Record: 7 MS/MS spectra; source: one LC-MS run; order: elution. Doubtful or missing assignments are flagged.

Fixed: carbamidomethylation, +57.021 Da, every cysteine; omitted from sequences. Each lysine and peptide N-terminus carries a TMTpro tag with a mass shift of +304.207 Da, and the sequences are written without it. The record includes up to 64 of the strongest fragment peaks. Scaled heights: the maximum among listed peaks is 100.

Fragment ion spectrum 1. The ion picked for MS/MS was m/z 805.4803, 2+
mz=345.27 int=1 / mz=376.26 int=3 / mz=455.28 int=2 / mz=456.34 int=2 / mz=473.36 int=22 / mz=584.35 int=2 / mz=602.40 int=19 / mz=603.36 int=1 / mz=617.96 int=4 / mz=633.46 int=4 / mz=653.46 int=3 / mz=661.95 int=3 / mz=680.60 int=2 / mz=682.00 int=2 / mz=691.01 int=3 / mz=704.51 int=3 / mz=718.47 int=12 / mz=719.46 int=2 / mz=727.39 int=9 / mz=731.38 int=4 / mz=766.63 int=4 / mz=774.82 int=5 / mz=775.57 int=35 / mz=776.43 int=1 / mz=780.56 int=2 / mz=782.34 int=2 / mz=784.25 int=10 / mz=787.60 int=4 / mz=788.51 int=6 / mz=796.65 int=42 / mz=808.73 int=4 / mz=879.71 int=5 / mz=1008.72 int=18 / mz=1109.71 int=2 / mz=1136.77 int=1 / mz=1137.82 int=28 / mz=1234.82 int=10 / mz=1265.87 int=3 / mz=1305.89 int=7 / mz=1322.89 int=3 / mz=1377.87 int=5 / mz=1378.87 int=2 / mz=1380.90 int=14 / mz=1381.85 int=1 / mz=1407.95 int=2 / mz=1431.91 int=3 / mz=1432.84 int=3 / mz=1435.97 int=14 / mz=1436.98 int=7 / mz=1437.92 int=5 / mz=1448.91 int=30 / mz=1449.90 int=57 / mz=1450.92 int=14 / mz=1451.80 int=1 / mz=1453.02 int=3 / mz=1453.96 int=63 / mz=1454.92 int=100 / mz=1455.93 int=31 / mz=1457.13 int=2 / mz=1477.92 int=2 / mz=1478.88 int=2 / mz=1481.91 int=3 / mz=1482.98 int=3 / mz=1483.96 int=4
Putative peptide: AKAEEQGLR, 0.99
Elemental formula: C57[13C]14H122N16[15N]4O21; Explained intensity: 32%; From protein: Ketol-acid reductoisomerase (NADP(+)) (ilvC, A0A5P2AN02)
Annotated peaks:
mz=345.27 int=1 y3+ / mz=376.26 int=3 b1+ / mz=455.28 int=2 ? / mz=456.34 int=2 ? / mz=473.36 int=22 y4+ / mz=584.35 int=2 y5-H2O+ / mz=602.40 int=19 y5+ / mz=603.36 int=1 y5+ isotope / mz=617.96 int=4 y8++ / mz=633.46 int=4 b6++ / mz=653.46 int=3 ? / mz=661.95 int=3 b7++ / mz=680.60 int=2 ? / mz=682.00 int=2 ? / mz=691.01 int=3 ? / mz=704.51 int=3 ? / mz=718.47 int=12 b8++ / mz=719.46 int=2 ? / mz=727.39 int=9 ? / mz=731.38 int=4 y6+ / mz=766.63 int=4 ? / mz=774.82 int=5 ? / mz=775.57 int=35 ? / mz=776.43 int=1 ? / mz=780.56 int=2 ? / mz=782.34 int=2 ? / mz=784.25 int=10 ? / mz=787.60 int=4 ? / mz=788.51 int=6 ? / mz=796.65 int=42 p-H2O++ / mz=808.73 int=4 b2+ / mz=879.71 int=5 b3+ / mz=1008.72 int=18 b4+ / mz=1109.71 int=2 ? / mz=1136.77 int=1 ? / mz=1137.82 int=28 b5+ / mz=1234.82 int=10 y8+ / mz=1265.87 int=3 b6+ / mz=1305.89 int=7 b7-NH3+ / mz=1322.89 int=3 b7+ / mz=1377.87 int=5 ? / mz=1378.87 int=2 ? / mz=1380.90 int=14 ? / mz=1381.85 int=1 ? / mz=1407.95 int=2 ? / mz=1431.91 int=3 ? / mz=1432.84 int=3 ? / mz=1435.97 int=14 b8+ / mz=1436.98 int=7 b8+ isotope / mz=1437.92 int=5 ? / mz=1448.91 int=30 ? / mz=1449.90 int=57 ? / mz=1450.92 int=14 ? / mz=1451.80 int=1 ? / mz=1453.02 int=3 ? / mz=1453.96 int=63 ? / mz=1454.92 int=100 ? / mz=1455.93 int=31 ? / mz=1457.13 int=2 ? / mz=1477.92 int=2 ? / mz=1478.88 int=2 ? / mz=1481.91 int=3 ? / mz=1482.98 int=3 ? / mz=1483.96 int=4 ?

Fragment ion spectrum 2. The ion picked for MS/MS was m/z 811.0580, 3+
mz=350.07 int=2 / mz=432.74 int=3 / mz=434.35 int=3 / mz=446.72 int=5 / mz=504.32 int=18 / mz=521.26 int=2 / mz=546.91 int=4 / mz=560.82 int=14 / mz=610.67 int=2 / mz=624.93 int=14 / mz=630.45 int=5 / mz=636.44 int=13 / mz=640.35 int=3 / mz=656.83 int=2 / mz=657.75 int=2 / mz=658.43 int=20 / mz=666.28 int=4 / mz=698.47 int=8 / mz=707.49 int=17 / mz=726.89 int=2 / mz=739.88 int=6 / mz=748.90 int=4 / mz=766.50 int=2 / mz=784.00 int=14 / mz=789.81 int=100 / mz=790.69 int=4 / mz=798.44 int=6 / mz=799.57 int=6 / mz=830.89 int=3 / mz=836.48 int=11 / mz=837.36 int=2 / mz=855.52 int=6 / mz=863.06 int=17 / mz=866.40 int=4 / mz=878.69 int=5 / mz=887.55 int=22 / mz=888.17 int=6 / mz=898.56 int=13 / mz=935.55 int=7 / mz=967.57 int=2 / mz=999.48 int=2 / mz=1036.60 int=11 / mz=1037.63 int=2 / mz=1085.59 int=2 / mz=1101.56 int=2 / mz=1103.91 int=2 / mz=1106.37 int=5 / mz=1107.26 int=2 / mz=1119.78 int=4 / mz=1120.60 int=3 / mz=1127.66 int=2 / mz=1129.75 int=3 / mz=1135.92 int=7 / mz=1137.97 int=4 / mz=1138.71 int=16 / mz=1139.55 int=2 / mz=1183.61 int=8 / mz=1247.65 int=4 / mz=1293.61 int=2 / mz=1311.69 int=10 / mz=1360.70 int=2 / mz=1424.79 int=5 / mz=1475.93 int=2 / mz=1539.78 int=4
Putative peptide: ESHPHDIQM(+15.99)TVEAPNYSR, 0.99
Elemental formula: C97[13C]7H160N28[15N]2O35S; Explained intensity: 72%; From protein: Inosine-5'-monophosphate dehydrogenase (guaB, A0A5P2BEJ5)
Annotated peaks:
mz=350.07 int=2 ? / mz=432.74 int=3 ? / mz=434.35 int=3 b1+ / mz=446.72 int=5 b5++ / mz=504.32 int=18 b6++ or b2-NH3+ / mz=521.26 int=2 ? / mz=546.91 int=4 ? / mz=560.82 int=14 b7++ / mz=610.67 int=2 ? / mz=624.93 int=14 b8++ / mz=630.45 int=5 a3+ / mz=636.44 int=13 y5+ / mz=640.35 int=3 b3-H2O+ / mz=656.83 int=2 ? / mz=657.75 int=2 ? / mz=658.43 int=20 b3+ / mz=666.28 int=4 ? / mz=698.47 int=8 b9++ / mz=707.49 int=17 y6+ / mz=726.89 int=2 ? / mz=739.88 int=6 ? / mz=748.90 int=4 b10++ / mz=766.50 int=2 ? / mz=784.00 int=14 ? / mz=789.81 int=100 b11-H2O++ / mz=790.69 int=4 ? / mz=798.44 int=6 b11++ / mz=799.57 int=6 ? / mz=830.89 int=3 ? / mz=836.48 int=11 y7+ / mz=837.36 int=2 y7+ isotope / mz=855.52 int=6 ? / mz=863.06 int=17 b12++ / mz=866.40 int=4 ? / mz=878.69 int=5 y15-H2O++ / mz=887.55 int=22 y15++ / mz=888.17 int=6 ? / mz=898.56 int=13 b13++ / mz=935.55 int=7 y8+ / mz=967.57 int=2 ? / mz=999.48 int=2 y17++ / mz=1036.60 int=11 y9+ / mz=1037.63 int=2 y9+ isotope / mz=1085.59 int=2 ? / mz=1101.56 int=2 ? / mz=1103.91 int=2 ? / mz=1106.37 int=5 ? / mz=1107.26 int=2 ? / mz=1119.78 int=4 ? / mz=1120.60 int=3 ? / mz=1127.66 int=2 ? / mz=1129.75 int=3 ? / mz=1135.92 int=7 ? / mz=1137.97 int=4 ? / mz=1138.71 int=16 ? / mz=1139.55 int=2 ? / mz=1183.61 int=8 y10+ / mz=1247.65 int=4 ? / mz=1293.61 int=2 ? / mz=1311.69 int=10 y11+ / mz=1360.70 int=2 ? / mz=1424.79 int=5 y12+ / mz=1475.93 int=2 ? / mz=1539.78 int=4 y13+

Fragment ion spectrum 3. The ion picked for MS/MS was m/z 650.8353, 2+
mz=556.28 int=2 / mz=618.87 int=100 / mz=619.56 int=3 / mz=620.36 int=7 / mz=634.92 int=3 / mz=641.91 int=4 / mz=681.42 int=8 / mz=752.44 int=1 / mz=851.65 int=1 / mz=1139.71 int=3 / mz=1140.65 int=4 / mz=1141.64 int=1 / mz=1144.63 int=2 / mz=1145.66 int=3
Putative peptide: GGFDAVQM(+15.99)R, 0.90
Elemental formula: C49[13C]7H90N14[15N]2O17S; Explained intensity: 15%
Annotated peaks:
mz=556.28 int=2 ? / mz=618.87 int=100 ? / mz=619.56 int=3 ? / mz=620.36 int=7 y5+ / mz=634.92 int=3 ? / mz=641.91 int=4 p-H2O++ / mz=681.42 int=8 b4+ / mz=752.44 int=1 b5+ / mz=851.65 int=1 b6+ / mz=1139.71 int=3 ? / mz=1140.65 int=4 ? / mz=1141.64 int=1 ? / mz=1144.63 int=2 ? / mz=1145.66 int=3 ?

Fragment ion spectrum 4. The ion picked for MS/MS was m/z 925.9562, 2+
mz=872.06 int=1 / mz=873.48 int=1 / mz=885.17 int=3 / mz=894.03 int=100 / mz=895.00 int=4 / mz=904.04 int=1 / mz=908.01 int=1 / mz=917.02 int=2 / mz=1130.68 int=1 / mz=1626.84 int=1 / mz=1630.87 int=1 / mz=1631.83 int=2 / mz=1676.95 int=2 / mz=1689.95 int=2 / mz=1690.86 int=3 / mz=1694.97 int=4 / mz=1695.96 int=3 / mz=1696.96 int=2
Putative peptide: GSGSQSMATTM(+15.99)AFVR, 0.30 or GSGSQSM(+15.99)ATTMAFVR, 0.30 or another sequence or form, 0.40
Annotated peaks, assuming the first: none made

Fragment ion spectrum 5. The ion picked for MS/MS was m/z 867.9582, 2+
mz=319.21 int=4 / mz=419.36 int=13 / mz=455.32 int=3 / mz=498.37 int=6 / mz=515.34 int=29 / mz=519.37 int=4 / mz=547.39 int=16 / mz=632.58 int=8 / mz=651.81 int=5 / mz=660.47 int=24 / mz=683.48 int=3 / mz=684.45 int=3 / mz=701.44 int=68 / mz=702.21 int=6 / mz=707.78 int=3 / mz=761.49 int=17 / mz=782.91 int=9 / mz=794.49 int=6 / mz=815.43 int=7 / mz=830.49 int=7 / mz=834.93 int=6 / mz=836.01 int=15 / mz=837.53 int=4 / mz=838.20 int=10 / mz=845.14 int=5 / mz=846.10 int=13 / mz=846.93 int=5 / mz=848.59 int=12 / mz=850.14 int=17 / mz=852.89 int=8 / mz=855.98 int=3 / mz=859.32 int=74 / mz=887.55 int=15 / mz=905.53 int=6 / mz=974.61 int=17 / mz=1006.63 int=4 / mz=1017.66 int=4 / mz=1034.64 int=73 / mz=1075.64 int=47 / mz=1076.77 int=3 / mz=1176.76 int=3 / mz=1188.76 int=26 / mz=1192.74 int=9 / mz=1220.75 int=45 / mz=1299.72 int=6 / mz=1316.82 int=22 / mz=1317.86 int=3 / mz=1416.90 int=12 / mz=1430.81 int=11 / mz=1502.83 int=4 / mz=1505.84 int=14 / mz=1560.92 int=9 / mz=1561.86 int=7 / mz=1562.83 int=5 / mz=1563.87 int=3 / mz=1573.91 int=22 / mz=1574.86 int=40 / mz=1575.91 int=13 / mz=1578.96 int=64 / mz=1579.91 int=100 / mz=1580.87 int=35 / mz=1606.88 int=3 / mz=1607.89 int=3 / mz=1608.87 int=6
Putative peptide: NQITSGEWPVGSR, 0.99
Elemental formula: C69[13C]7H120N20[15N]2O24; Explained intensity: 55%; From protein: GntR family transcriptional regulator (DEJ46_30790, A0A5P2B1F3)
Annotated peaks:
mz=319.21 int=4 y3+ / mz=419.36 int=13 b1+ / mz=455.32 int=3 ? / mz=498.37 int=6 y5-NH3+ / mz=515.34 int=29 y5+ / mz=519.37 int=4 a2+ / mz=547.39 int=16 b2+ / mz=632.58 int=8 a3+ / mz=651.81 int=5 ? / mz=660.47 int=24 b3+ / mz=683.48 int=3 y6-H2O+ / mz=684.45 int=3 y6-NH3+ / mz=701.44 int=68 y6+ / mz=702.21 int=6 ? / mz=707.78 int=3 ? / mz=761.49 int=17 b4+ / mz=782.91 int=9 ? / mz=794.49 int=6 ? / mz=815.43 int=7 ? / mz=830.49 int=7 ? / mz=834.93 int=6 ? / mz=836.01 int=15 ? / mz=837.53 int=4 ? / mz=838.20 int=10 ? / mz=845.14 int=5 ? / mz=846.10 int=13 ? / mz=846.93 int=5 ? / mz=848.59 int=12 b5+ / mz=850.14 int=17 ? / mz=852.89 int=8 ? / mz=855.98 int=3 ? / mz=859.32 int=74 p-H2O++ / mz=887.55 int=15 y8+ / mz=905.53 int=6 b6+ / mz=974.61 int=17 y9+ / mz=1006.63 int=4 a7+ / mz=1017.66 int=4 b7-NH3+ / mz=1034.64 int=73 b7+ / mz=1075.64 int=47 y10+ / mz=1076.77 int=3 y10+ isotope / mz=1176.76 int=3 ? / mz=1188.76 int=26 y11+ / mz=1192.74 int=9 a8+ / mz=1220.75 int=45 b8+ / mz=1299.72 int=6 ? / mz=1316.82 int=22 y12+ / mz=1317.86 int=3 ? / mz=1416.90 int=12 b10+ / mz=1430.81 int=11 ? / mz=1502.83 int=4 ? / mz=1505.84 int=14 ? / mz=1560.92 int=9 b12+ / mz=1561.86 int=7 b12+ isotope / mz=1562.83 int=5 ? / mz=1563.87 int=3 ? / mz=1573.91 int=22 ? / mz=1574.86 int=40 ? / mz=1575.91 int=13 ? / mz=1578.96 int=64 ? / mz=1579.91 int=100 ? / mz=1580.87 int=35 ? / mz=1606.88 int=3 ? / mz=1607.89 int=3 ? / mz=1608.87 int=6 ?

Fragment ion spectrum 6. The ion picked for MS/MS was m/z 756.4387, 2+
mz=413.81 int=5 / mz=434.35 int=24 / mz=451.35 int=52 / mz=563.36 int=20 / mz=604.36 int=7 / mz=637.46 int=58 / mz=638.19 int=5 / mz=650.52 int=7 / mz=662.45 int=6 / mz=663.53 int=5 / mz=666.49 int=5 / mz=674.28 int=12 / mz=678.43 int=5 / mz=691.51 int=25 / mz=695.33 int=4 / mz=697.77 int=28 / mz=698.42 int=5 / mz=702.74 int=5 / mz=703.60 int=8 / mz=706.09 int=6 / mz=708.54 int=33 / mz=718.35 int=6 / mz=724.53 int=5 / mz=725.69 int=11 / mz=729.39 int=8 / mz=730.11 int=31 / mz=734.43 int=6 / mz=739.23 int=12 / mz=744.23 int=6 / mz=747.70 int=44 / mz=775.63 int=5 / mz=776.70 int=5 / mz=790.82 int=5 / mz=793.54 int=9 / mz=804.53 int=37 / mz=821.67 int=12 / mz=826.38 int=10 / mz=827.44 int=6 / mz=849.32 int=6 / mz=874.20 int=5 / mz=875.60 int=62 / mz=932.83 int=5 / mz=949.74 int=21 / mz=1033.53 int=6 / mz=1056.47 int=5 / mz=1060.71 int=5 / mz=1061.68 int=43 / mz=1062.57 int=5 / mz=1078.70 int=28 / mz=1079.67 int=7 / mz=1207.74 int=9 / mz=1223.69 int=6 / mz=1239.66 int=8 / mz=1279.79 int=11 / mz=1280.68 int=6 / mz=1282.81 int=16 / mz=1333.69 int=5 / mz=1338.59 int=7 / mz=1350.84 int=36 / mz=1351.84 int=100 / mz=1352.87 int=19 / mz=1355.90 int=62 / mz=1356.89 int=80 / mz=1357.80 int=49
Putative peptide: EEQLAWK, 0.99
Elemental formula: C57[13C]14H112N12[15N]4O19; Explained intensity: 42%; From protein: 2-methylcitrate dehydratase (DEJ51_31770, A0A5P2DUZ1)
Annotated peaks:
mz=413.81 int=5 ? / mz=434.35 int=24 b1+ / mz=451.35 int=52 y1+ / mz=563.36 int=20 b2+ / mz=604.36 int=7 ? / mz=637.46 int=58 y2+ / mz=638.19 int=5 ? / mz=650.52 int=7 ? / mz=662.45 int=6 ? / mz=663.53 int=5 ? / mz=666.49 int=5 ? / mz=674.28 int=12 b3-NH3+ / mz=678.43 int=5 ? / mz=691.51 int=25 b3+ or y3-NH3+ / mz=695.33 int=4 ? / mz=697.77 int=28 ? / mz=698.42 int=5 ? / mz=702.74 int=5 ? / mz=703.60 int=8 ? / mz=706.09 int=6 ? / mz=708.54 int=33 y3+ / mz=718.35 int=6 ? / mz=724.53 int=5 ? / mz=725.69 int=11 ? / mz=729.39 int=8 ? / mz=730.11 int=31 ? / mz=734.43 int=6 ? / mz=739.23 int=12 ? / mz=744.23 int=6 ? / mz=747.70 int=44 p-H2O++ / mz=775.63 int=5 ? / mz=776.70 int=5 ? / mz=790.82 int=5 ? / mz=793.54 int=9 ? / mz=804.53 int=37 b4+ / mz=821.67 int=12 y4+ / mz=826.38 int=10 ? / mz=827.44 int=6 ? / mz=849.32 int=6 ? / mz=874.20 int=5 ? / mz=875.60 int=62 b5+ / mz=932.83 int=5 ? / mz=949.74 int=21 y5+ / mz=1033.53 int=6 ? / mz=1056.47 int=5 ? / mz=1060.71 int=5 y6-H2O+ / mz=1061.68 int=43 b6+ / mz=1062.57 int=5 b6+ isotope / mz=1078.70 int=28 y6+ / mz=1079.67 int=7 y6+ isotope / mz=1207.74 int=9 ? / mz=1223.69 int=6 ? / mz=1239.66 int=8 ? / mz=1279.79 int=11 ? / mz=1280.68 int=6 ? / mz=1282.81 int=16 ? / mz=1333.69 int=5 ? / mz=1338.59 int=7 ? / mz=1350.84 int=36 ? / mz=1351.84 int=100 ? / mz=1352.87 int=19 ? / mz=1355.90 int=62 ? / mz=1356.89 int=80 ? / mz=1357.80 int=49 ?

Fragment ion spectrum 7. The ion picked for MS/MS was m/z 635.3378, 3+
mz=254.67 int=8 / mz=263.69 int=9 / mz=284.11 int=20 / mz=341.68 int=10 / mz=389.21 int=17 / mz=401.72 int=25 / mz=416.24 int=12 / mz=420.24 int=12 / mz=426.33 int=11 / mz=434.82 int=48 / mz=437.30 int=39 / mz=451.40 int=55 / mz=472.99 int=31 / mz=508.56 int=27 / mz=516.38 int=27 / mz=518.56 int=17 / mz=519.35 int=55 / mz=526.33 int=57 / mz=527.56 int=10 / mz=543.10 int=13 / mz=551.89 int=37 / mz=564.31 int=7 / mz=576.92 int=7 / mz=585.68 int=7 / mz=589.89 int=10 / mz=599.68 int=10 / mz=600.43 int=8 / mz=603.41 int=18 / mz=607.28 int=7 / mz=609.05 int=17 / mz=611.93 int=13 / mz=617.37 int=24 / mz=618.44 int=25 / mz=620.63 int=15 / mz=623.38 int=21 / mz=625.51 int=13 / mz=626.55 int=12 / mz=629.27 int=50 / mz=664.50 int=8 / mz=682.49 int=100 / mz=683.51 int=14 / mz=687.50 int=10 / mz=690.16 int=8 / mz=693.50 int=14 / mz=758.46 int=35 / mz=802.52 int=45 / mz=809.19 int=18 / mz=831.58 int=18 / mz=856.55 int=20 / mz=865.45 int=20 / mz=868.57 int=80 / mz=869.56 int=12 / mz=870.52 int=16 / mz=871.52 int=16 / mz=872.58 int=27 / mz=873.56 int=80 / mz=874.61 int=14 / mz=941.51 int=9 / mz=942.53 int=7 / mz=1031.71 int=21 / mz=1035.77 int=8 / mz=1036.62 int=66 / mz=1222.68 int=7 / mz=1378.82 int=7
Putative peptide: DVPADAYWGVHTLR, 0.99
Elemental formula: C81[13C]7H131N21[15N]2O24; Explained intensity: 66%; From protein: aspartate ammonia-lyase (aspA, A0A5P2B0N5)
Annotated peaks:
mz=254.67 int=8 ? / mz=263.69 int=9 y4++ / mz=284.11 int=20 ? / mz=341.68 int=10 ? / mz=389.21 int=17 y3+ / mz=401.72 int=25 ? / mz=416.24 int=12 ? / mz=420.24 int=12 b1+ / mz=426.33 int=11 ? / mz=434.82 int=48 y7++ / mz=437.30 int=39 b6++ / mz=451.40 int=55 ? / mz=472.99 int=31 ? / mz=508.56 int=27 ? / mz=516.38 int=27 y8++ / mz=518.56 int=17 ? / mz=519.35 int=55 b2+ / mz=526.33 int=57 y4+ / mz=527.56 int=10 ? / mz=543.10 int=13 y9-H2O++ / mz=551.89 int=37 y9++ / mz=564.31 int=7 ? / mz=576.92 int=7 ? / mz=585.68 int=7 ? / mz=589.89 int=10 ? / mz=599.68 int=10 ? / mz=600.43 int=8 y10-H2O++ / mz=603.41 int=18 ? / mz=607.28 int=7 ? / mz=609.05 int=17 ? / mz=611.93 int=13 b8++ / mz=617.37 int=24 ? / mz=618.44 int=25 ? / mz=620.63 int=15 ? / mz=623.38 int=21 ? / mz=625.51 int=13 y5+ / mz=626.55 int=12 ? / mz=629.27 int=50 p-H2O+++ / mz=664.50 int=8 y6-H2O+ / mz=682.49 int=100 y6+ / mz=683.51 int=14 y6+ isotope / mz=687.50 int=10 b4+ / mz=690.16 int=8 b10++ / mz=693.50 int=14 y12++ / mz=758.46 int=35 b11++ / mz=802.52 int=45 b5+ / mz=809.19 int=18 b12++ / mz=831.58 int=18 ? / mz=856.55 int=20 b13-H2O++ or b6-NH3+ / mz=865.45 int=20 b13++ / mz=868.57 int=80 y7+ / mz=869.56 int=12 y7+ isotope / mz=870.52 int=16 ? / mz=871.52 int=16 ? / mz=872.58 int=27 ? / mz=873.56 int=80 b6+ / mz=874.61 int=14 b6+ isotope / mz=941.51 int=9 ? / mz=942.53 int=7 ? / mz=1031.71 int=21 y8+ / mz=1035.77 int=8 ? / mz=1036.62 int=66 b7+ / mz=1222.68 int=7 b8+ / mz=1378.82 int=7 b10+

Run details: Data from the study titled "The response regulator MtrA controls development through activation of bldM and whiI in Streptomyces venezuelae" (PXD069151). The sample comes from Streptomyces venezuelae. Mycelium from 5-day agar colonies lysed (SDS, French press, boiling), methanol/chloroform precipitated, trypsin digested, TMT16plex (12 channels) labelled, pooled, high-pH reversed-phase fractionated, analysed on Orbitrap Eclipse with RTS. Recorded for this sample: strain: NRRL B-65442; material: mycelium from agar colonies; time: 5 days; mixed channels: wild type and mtrA deletion, each on MYM agar and R2YE agar; genome: NZ_CP018074.1. Digested with trypsin. How were the spectra acquired? On Orbitrap Eclipse, using CID. Fragment m/z values are accurate only to about 0.5.